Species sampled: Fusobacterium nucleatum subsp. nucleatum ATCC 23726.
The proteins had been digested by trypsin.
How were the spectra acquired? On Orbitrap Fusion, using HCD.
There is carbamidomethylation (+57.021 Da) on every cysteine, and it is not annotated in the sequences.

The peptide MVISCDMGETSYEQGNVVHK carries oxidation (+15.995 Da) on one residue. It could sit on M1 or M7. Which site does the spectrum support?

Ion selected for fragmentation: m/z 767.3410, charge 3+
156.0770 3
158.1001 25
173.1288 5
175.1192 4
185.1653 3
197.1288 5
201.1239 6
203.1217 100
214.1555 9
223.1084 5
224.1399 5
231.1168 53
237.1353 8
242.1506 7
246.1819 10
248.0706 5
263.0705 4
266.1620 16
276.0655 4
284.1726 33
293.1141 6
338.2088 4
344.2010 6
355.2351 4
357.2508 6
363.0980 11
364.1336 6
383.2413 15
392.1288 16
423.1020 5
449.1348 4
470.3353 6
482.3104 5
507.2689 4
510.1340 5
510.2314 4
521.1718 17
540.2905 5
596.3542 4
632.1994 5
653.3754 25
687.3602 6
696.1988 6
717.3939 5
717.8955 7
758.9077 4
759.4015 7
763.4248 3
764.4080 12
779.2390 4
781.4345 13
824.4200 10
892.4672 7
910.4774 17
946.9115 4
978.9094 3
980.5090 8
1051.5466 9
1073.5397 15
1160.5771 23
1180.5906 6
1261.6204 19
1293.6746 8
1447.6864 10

The modification is located at M7, i.e. MVISCDM[+15.9949]GETSYEQGNVVHK. What is seen for b2 at 231.1168, b3 at 344.2010 and y17^2 at 978.9094 fits M7 and does not fit M1.

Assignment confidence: 99%
Peaks accounted for:
m/z 173.1288: int IS-CO
m/z 201.1239: int IS
m/z 203.1217: a2
m/z 231.1168: b2
m/z 237.1353: int VH
m/z 248.0706: int SC
m/z 263.0705: int DM[+15.9949]
m/z 266.1620: y2-H2O
m/z 276.0655: int CD
m/z 284.1726: y2
m/z 293.1141: int YE
m/z 344.2010: b3
m/z 363.0980: int SCD
m/z 383.2413: y3
m/z 423.1020: int CDM[+15.9949]
m/z 449.1348: int DM[+15.9949]GE
m/z 482.3104: y4
m/z 510.1340: int SCDM[+15.9949]
m/z 596.3542: y5
m/z 653.3754: y6
m/z 764.4080: y7-NH3
m/z 781.4345: y7
m/z 892.4672: y8-H2O
m/z 910.4774: y8
m/z 946.9115: y17-CH4SO^2
m/z 978.9094: y17^2
m/z 1073.5397: y9
m/z 1160.5771: y10
m/z 1261.6204: y11
m/z 1447.6864: y13